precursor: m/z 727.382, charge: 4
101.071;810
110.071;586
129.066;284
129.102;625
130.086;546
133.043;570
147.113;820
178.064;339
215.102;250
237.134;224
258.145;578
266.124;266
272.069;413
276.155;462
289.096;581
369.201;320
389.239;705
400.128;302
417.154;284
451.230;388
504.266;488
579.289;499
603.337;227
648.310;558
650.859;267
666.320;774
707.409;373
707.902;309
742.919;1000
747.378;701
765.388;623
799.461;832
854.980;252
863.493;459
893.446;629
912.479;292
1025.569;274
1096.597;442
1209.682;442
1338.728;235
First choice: VDVHQSVQC(+57.02)QQLALALRDE(+14.02)VVDLEK - doubtful, 35%; alternatively VDVHQSVQC(+57.02)QQLALALR(+14.02)DEVVDLEK - doubtful, 30%; alternatively VDVHQSVQC(+57.02)QQLALALRD(+14.02)EVVDLEK - doubtful, 15%; alternatively anything else - doubtful, 20%
Localization is not certain.
Neutral mass: 2905.499 Da
Peak labels (first sequence): 101.071 (immonium Q); 110.071 (immonium H); 129.102 (y1-H2O+); 130.086 (y1-NH3+); 133.043 (immonium C(cam)); 147.113 (y1+); 215.102 (b2+); 237.134 (int VH); 258.145 (y2-H2O+); 266.124 (int HQ); 276.155 (y2+); 289.096 (int QC(+57.02)); 389.239 (y3+); 417.154 (int QC(+57.02)Q); 451.230 (b4+); 504.266 (y4+); 579.289 (b5+); 603.337 (y5+); 648.310 (b6-H2O+); 650.859 (y11++); 666.320 (b6+); 742.919 (y13++); 747.378 (b7-H2O+); 765.388 (b7+); 799.461 (y14++); 854.980 (y15-NH3++); 863.493 (y15++); 893.446 (b8+)

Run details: The specimen is from Neurospora crassa. Experimental condition: strain: FGSC 2489; genotype: wild type; medium: Vogel's salts, pre-grown on 2% sucrose; treatment: glucomannodextrins; dose: 2 mM; time: 2 minute. The enzyme used for digestion was trypsin. The instrument in this experiment was Q Exactive.